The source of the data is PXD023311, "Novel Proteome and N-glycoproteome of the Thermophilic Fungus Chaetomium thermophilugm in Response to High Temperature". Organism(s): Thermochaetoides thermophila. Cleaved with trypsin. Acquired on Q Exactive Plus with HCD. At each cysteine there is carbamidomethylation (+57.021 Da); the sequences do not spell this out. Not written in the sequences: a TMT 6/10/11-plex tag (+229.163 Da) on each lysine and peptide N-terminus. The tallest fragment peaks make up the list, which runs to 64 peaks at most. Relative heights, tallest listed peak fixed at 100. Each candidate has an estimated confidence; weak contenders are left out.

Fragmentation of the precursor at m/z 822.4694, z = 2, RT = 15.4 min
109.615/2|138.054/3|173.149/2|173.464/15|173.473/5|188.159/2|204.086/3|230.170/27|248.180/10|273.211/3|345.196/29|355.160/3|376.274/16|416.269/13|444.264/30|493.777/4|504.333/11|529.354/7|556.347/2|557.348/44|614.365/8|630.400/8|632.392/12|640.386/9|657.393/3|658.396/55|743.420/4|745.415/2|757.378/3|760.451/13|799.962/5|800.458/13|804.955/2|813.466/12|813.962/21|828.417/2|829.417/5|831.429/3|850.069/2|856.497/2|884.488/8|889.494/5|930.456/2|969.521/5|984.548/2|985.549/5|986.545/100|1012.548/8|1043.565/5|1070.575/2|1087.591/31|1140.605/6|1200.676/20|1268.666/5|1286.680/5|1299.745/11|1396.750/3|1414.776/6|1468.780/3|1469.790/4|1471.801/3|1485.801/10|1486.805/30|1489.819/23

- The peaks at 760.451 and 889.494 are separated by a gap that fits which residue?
  Gap 129.043: glutamate (E), residue mass 129.043.

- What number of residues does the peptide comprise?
  10 residues long.

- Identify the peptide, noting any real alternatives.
  DVLTPEQQQK - 99%

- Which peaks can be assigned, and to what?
  986.55 y6
658.40 b4
557.35 b3
1087.59 y7
444.26 b2
345.20 b1
230.17 intact tag
813.96 precursor-NH3++
1200.68 y8
376.27 y1
416.27 a2
760.45 y4
813.47 precursor-H2O++
632.39 y3
1299.75 y9
504.33 y2
640.39 b4-H2O
884.49 b6
630.40 a4
1012.55 b7
529.35 a3
1140.61 b8
969.52 y6-NH3
1268.67 b9
889.49 y5
493.78 y6++
743.42 y4-NH3
355.16 int(PEQ)
1070.58 y7-NH3
984.55 a7
856.50 a6

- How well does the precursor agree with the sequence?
  m/z calculated: 822.4721. Resulting error: -3.2 ppm.

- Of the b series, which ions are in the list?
  b1, b2, b3, b4, b6, b7, b8 and b9.

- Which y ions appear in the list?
  y1, y2, y3, y4, y5, y6, y7, y8 and y9.

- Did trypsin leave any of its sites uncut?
  Missed sites: 0.